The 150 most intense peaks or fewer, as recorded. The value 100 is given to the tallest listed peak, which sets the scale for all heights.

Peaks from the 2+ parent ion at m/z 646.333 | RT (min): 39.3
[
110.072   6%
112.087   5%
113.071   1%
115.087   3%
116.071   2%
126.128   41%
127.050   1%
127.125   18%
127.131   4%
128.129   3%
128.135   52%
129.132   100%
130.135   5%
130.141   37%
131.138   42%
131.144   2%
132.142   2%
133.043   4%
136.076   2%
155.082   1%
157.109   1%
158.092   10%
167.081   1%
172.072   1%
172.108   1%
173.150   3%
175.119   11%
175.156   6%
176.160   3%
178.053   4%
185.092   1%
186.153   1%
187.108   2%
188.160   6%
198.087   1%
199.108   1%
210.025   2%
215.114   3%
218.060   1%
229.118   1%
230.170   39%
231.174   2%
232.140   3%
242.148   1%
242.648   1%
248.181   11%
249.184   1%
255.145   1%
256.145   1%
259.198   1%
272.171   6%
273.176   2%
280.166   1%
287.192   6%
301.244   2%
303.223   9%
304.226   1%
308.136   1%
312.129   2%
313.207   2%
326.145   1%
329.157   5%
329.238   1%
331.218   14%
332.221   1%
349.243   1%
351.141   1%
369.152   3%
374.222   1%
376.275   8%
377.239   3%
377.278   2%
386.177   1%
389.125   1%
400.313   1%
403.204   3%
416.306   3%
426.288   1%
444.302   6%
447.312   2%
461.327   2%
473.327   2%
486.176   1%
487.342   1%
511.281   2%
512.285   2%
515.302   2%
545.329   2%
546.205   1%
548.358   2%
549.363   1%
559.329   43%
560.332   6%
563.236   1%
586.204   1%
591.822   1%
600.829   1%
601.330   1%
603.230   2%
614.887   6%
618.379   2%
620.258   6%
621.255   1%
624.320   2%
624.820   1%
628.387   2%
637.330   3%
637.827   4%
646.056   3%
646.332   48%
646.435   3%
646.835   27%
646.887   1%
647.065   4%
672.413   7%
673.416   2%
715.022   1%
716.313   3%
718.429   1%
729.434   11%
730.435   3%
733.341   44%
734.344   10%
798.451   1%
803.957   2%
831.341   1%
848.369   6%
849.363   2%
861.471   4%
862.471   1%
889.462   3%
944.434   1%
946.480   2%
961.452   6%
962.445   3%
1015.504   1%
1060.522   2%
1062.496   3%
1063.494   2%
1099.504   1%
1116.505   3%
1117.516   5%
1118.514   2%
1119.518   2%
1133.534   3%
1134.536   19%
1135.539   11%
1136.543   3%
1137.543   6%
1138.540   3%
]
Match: (tmt)-TLDLGC(cam)GNGR
Estimated confidence: very strong
Could also be: none
PTMs: a TMT 6/10/11-plex tag on the N-terminus and carbamidomethylation on C6; Chemical formula: C49[13C]4H91N16[15N]O18S; Matched intensity: 75%; Bonds covered: 9 of 9; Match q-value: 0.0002; Neutral mass: 1290.651 Da
Peaks accounted for: 112.087 immonium R-NH3, 126.128 reporter, 127.125 reporter, 127.131 reporter, 128.129 reporter, 128.135 reporter, 129.132 reporter, 130.135 reporter, 130.141 reporter, 131.138 reporter, 131.144 reporter, 132.142 reporter iso1, 133.043 immonium C(cam), 157.109 y1-H2O, 158.092 y1-NH3, 172.072 internal GN, 175.119 y1, 215.114 y2-NH3, 218.060 internal GC(cam), 229.118 internal LD, 230.170 tag ion, 231.174 tag ion iso1, 232.140 y2, 303.223 a1, 304.226 a1 iso1, 329.157 y3-NH3, 331.218 b1, 332.221 b1 iso1, 386.177 y4-NH3, 389.125 internal GC(cam)GN, 403.204 y4, 416.306 a2, 426.288 b2-H2O, 444.302 b2, 546.205 y5-NH3, 559.329 b3, 560.332 b3 iso1, 563.236 y5, 603.230 y6-NH3, 620.258 y6, 621.255 y6 iso1, 637.330 precursor-H2O 2+, 637.827 precursor-NH3 2+, 646.332 precursor 2+, 646.835 precursor 2+ iso1, 672.413 b4, 673.416 b4 iso1, 716.313 y7-NH3, 729.434 b5, 730.435 b5 iso1, 733.341 y7, 734.344 y7 iso1, 831.341 y8-NH3, 848.369 y8, 861.471 a6, 862.471 a6 iso1, 889.462 b6, 946.480 b7, 961.452 y9, 1060.522 b8

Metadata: Digested with trypsin.